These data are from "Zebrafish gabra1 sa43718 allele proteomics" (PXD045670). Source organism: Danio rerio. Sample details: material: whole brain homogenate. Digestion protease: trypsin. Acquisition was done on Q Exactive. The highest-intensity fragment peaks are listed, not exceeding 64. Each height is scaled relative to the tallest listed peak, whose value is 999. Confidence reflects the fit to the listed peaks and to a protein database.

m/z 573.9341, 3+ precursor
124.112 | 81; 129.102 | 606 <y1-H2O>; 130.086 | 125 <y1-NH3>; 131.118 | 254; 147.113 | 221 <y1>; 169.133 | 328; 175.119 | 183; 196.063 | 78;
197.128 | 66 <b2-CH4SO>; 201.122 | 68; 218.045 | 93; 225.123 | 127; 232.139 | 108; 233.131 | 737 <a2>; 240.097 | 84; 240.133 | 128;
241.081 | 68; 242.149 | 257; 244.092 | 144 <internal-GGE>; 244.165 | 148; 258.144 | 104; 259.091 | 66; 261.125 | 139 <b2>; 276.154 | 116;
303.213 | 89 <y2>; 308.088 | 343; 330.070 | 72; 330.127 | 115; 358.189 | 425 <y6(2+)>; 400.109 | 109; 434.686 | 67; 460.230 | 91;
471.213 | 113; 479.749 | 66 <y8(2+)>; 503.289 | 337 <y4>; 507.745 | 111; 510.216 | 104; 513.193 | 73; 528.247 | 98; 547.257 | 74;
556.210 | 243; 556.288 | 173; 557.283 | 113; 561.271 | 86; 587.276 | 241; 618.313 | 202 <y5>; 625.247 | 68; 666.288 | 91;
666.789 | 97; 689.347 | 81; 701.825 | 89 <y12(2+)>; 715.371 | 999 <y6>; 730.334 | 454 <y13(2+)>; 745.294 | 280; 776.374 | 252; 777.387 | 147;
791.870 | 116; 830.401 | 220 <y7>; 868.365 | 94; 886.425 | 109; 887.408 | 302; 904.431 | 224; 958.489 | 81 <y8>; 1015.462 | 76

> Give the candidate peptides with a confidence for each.
#1 M[Oxidation]LGGEEEKDPDAERK (99%)

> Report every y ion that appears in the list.
y1, y2, y4, y5, y6, y7, y8, y12 and y13.

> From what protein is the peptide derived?
Complexin-1 (cplx1, A0A8M2BKM7), residues 19 to 33.

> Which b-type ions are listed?
b2.

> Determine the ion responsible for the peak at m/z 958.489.
For m/z 958.489, the assignment is y8: the last 8 residues (KDPDAERK), charge 1+.